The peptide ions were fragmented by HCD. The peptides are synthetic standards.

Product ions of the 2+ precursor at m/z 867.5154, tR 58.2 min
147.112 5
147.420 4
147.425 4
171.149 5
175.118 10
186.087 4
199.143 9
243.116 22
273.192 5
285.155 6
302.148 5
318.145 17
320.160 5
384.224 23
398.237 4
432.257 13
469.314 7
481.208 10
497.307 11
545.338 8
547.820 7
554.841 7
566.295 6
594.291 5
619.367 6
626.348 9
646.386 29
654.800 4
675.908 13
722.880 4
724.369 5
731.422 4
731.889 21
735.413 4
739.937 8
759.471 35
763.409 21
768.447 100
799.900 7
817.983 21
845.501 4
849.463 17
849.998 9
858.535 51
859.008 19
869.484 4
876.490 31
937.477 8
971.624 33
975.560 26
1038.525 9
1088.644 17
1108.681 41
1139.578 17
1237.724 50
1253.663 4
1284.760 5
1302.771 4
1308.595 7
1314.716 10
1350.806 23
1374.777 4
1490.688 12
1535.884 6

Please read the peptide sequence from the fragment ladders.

From precursor m/z 867.5154 and charge 2+, the neutral mass comes to 1733.016 Da.

y series | from C-terminus | start H2O + H+ (19.018):
y1 175.118: +156.100 = R
y? 432.257: +257.139 = a mass that would fit E + K, or R + T
y? 545.338: +113.081 = L/I
y? 646.386: +101.048 = T
y? 759.471: +113.085 = L/I
y? 858.535: +99.064 = V
y? 971.624: +113.089 = L/I
y? 1108.681: +137.057 = H
y? 1237.724: +129.043 = E
y? 1350.806: +113.082 = L/I
y? 1535.884: +185.078 = a mass that would fit A + N, or G + Q
Final y -> MH+: 198.14 = maybe V + V

b ladder, read from the N-terminal end, beginning with a proton (1.007):
b2 199.143: +198.136 = maybe V + V
b4 384.224: +185.081 = a mass that would fit A + N, or G + Q
b5 497.307: +113.083 = L/I
b6 626.348: +129.041 = E
b7 763.409: +137.061 = H
b8 876.490: +113.081 = L/I
b9 975.560: +99.070 = V
b10 1088.644: +113.084 = L/I
b12 1302.771: +214.127 = a mass that would fit L/I + T

Reading, N- to C-terminus: [198.136][185.081]LEHLVLTL[257.139]R (unresolved stretches are given as masses). Mass does not tell L from I, so L stands for either.

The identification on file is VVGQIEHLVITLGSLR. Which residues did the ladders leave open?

VV weighs 198.137, for the gap of 198.136.
GQ weighs 185.080, for the gap of 185.081.
GSL weighs 257.138, for the gap of 257.139.
The peptide's calculated mass is 1733.020 Da.

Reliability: 0.99
Fragment ions:
a2 171.149
y1 175.118
int(GQ) 186.087
b2 199.143
int(VGQ) 285.155
b4 384.224
int(VGQI) 398.237
y4 432.257
a5 469.314
b5 497.307
y5 545.338
y10(2+) 554.841
y11(2+) 619.367
b6 626.348
y6 646.386
y12(2+) 675.908
y13-17(2+) 731.422
a7 735.413
y13(2+) 739.937
y7 759.471
b7 763.409
y14(2+) 768.447
y15(2+) 817.983
y8 858.535
precursor-17(2+) 859.008
b8 876.490
y9 971.624
b9 975.560
b10 1088.644
y10 1108.681
y11 1237.724
b12-18 1284.760
b12 1302.771
y12 1350.806
y14 1535.884